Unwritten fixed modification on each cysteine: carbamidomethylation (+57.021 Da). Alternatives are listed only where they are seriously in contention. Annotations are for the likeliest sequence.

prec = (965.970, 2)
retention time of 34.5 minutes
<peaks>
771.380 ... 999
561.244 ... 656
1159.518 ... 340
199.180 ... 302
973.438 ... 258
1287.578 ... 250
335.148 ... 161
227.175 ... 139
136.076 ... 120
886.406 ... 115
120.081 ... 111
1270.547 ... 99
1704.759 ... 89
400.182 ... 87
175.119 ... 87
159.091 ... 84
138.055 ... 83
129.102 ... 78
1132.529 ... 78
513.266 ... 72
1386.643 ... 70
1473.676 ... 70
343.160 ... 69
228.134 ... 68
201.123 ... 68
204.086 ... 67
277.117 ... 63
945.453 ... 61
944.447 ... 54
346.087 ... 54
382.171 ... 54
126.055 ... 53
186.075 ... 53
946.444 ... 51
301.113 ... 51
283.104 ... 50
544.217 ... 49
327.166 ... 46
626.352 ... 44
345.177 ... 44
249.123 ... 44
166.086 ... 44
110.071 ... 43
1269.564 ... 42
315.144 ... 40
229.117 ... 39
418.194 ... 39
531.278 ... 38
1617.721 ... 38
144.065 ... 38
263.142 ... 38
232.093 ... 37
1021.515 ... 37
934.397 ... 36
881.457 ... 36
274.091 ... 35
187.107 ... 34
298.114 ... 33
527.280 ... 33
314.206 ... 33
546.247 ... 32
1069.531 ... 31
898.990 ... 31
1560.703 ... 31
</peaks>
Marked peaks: y(1) 175.119 | y(2) 335.148 | y(4) 561.244 | y(6) 771.380 | y(7) 886.406 | y(8) 973.438 | y(9) 1159.518 | y(10) 1287.578 | y(11) 1386.643 | y(12) 1473.676 | y(13) 1560.703 | y(14) 1617.721 | y(15) 1704.759 | b(2) 227.175 | b(3) 314.206 | y(4)-NH3 544.217 | y(10)-H2O 1269.564 | y(10)-NH3 1270.547 | b(6)-H2O 527.280 | b(7)-H2O 626.352 | a(2) 199.180 | internal-SV 187.107 | internal-IS 201.123 | internal-VQ 228.134 | internal-SGS 232.093 | internal-QW 315.144 | internal-ISGS 345.177 | imm. W 159.091
Peptide call: LISGSSVQWSDPLPECR
Certainty: very high
Lower-ranked matches: nothing close
Modifications: only the fixed ones
Intensity explained: 69%
Protein: Complement decay-accelerating factor (CD55, P08174)
Location: 205-221
Neutral mass: 1929.925 Da
Order not fixed by the main ion series: P12-L13, P14-E15

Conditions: The biological material was derived from Homo sapiens. Experimental condition: material: urine; clinical group: healthy; extract: protein fraction (ultrafiltration retentate, digested); fraction: fraction 3-5; method: LC-MS/MS, Q Exactive. The method of fragmentation was HCD.